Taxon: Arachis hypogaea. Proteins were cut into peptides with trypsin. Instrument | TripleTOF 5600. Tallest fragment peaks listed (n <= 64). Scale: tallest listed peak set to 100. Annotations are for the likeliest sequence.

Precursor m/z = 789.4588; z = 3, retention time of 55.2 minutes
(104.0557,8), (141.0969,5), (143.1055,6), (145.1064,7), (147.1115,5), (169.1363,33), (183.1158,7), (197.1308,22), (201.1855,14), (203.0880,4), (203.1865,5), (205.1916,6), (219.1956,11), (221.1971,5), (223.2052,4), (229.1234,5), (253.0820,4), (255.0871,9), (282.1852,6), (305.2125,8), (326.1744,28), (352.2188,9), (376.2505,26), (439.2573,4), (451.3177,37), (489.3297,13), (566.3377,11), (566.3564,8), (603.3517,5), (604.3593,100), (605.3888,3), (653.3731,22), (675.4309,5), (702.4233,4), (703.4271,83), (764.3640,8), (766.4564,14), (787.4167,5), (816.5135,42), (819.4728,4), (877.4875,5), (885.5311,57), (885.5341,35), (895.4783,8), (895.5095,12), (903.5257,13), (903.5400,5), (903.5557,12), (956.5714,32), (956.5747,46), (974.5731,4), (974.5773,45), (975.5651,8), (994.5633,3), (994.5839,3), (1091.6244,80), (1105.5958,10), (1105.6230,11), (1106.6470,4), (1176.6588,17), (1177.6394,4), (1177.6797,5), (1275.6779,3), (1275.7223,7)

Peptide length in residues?
17 residues long.

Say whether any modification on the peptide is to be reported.
Yes, an iTRAQ 8-plex tag on the N-terminus and an iTRAQ 8-plex tag on K17.

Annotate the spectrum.
451.32 is y1 +K(+304.21), 566.34 is y2 +D, 653.37 is y3 +S, 766.46 is y4 +L, 895.51 is y5 +E, 994.56 is y6 +V, 1091.62 is y7 +P, 376.25 is b1 +(+304.21)-A, 489.33 is b2 +L, 604.36 is b3 +D, 703.43 is b4 +V, 816.51 is b5 +L, 903.54 is b6 +S, 974.58 is b7 +A, 1105.62 is b8 +M, 1176.66 is b9 +A, 1275.72 is b10 +V, 877.49 is y5-H2O, 439.26 is y5-H2O++, 885.53 is b6-H2O, 956.57 is b7-H2O, 675.43 is a4, 104.06 is immonium M, 305.21 is intact tag

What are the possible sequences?
(+304.21)-ALDVLSAMAVPVELSDK(+304.21)
Conf.: 99%
Close rivals: -

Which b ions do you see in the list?
b1, b2, b3, b4, b5, b6, b7, b8, b9 and b10.

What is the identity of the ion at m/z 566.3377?
m/z: 566.3377 | Ion: y2 | Description: the last 2 residues (DK), charge 1+